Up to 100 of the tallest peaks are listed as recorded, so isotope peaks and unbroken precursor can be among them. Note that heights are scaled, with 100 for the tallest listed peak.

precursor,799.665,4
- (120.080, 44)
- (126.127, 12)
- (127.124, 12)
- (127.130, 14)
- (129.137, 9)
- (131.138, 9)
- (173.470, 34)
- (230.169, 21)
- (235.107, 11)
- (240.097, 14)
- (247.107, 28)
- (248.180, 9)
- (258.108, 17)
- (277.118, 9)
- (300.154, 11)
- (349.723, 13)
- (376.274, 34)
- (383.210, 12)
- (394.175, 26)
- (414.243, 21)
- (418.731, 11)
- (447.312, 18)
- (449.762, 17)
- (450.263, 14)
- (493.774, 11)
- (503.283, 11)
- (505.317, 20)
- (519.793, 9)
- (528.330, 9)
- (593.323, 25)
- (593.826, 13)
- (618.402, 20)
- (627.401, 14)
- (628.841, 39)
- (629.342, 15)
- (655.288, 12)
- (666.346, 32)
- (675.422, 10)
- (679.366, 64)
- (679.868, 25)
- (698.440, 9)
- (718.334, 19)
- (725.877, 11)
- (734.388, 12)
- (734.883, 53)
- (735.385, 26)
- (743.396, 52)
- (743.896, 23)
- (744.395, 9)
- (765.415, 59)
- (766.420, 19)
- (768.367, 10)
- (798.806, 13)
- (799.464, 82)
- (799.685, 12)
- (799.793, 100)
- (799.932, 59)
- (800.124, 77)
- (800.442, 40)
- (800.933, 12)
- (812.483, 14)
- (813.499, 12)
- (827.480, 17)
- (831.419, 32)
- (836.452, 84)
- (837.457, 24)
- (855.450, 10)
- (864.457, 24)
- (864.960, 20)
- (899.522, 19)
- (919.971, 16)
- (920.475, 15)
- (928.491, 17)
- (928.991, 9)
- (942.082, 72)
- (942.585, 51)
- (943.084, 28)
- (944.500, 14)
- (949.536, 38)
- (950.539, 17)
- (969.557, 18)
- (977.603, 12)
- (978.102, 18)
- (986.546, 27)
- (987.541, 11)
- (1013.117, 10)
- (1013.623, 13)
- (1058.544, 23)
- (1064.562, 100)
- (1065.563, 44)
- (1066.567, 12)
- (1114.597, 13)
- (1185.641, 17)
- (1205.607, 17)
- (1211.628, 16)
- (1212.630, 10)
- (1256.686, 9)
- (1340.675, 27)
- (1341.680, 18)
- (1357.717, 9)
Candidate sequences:
* (+229.16)-LC(+57.02)YVALDFEQEIQTAAQSSH(+57.02)LEK(+229.16) (fair, 75%)
Precursor neutral mass: 3194.631 Da
Annotation: 120.080 is imm. F | 126.127 is tag reporter | 127.124 is tag reporter | 127.130 is tag reporter | 129.137 is tag reporter | 131.138 is tag reporter | 230.169 is whole tag | 240.097 is internal-EQ-H2O | 258.108 is internal-EQ | 277.118 is internal-FE | 300.154 is internal-ALD | 376.274 is y1 | 493.774 is y6 2+ | 503.283 is b2 | 505.317 is y2 | 593.323 is y8 2+ | 593.826 is y8 2+ isotope | 618.402 is y3 | 628.841 is y9 2+ | 629.342 is y9 2+ isotope | 666.346 is b3 | 679.366 is y10 2+ | 679.868 is y10 2+ isotope | 734.388 is y11-H2O 2+ | 734.883 is y11-NH3 2+ | 735.385 is y11-NH3 2+ isotope | 743.396 is y11 2+ | 743.896 is y11 2+ isotope | 744.395 is y11 2+ 2nd isotope | 765.415 is b4 | 766.420 is b4 isotope | 812.483 is y4 | 836.452 is b5 | 837.457 is b5 isotope | 855.450 is y13-H2O 2+ | 864.457 is y13 2+ | 864.960 is y13 2+ isotope | 899.522 is y5 | 919.971 is y14-NH3 2+ | 920.475 is y14-NH3 2+ isotope | 928.491 is y14 2+ | 928.991 is y14 2+ isotope | 949.536 is b6 | 950.539 is b6 isotope | 986.546 is y6 | 987.541 is y6 isotope | 1064.562 is b7 | 1065.563 is b7 isotope | 1066.567 is b7 2nd isotope | 1114.597 is y7 | 1185.641 is y8 | 1211.628 is b8 | 1212.630 is b8 isotope | 1256.686 is y9 | 1340.675 is b9 | 1341.680 is b9 isotope | 1357.717 is y10

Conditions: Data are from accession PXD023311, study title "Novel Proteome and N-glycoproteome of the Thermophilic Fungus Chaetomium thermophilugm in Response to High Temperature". Derived from Thermochaetoides thermophila. Sample conditions: strain: CGMCC 3.17990; material: mycelium; medium: CCM medium; time: 3 days growth; temperature: 30, 50 and 55 °C mixed in one TMT set; fraction: 9. Digestion: trypsin. Acquisition details: instrument Q Exactive Plus, fragmentation HCD.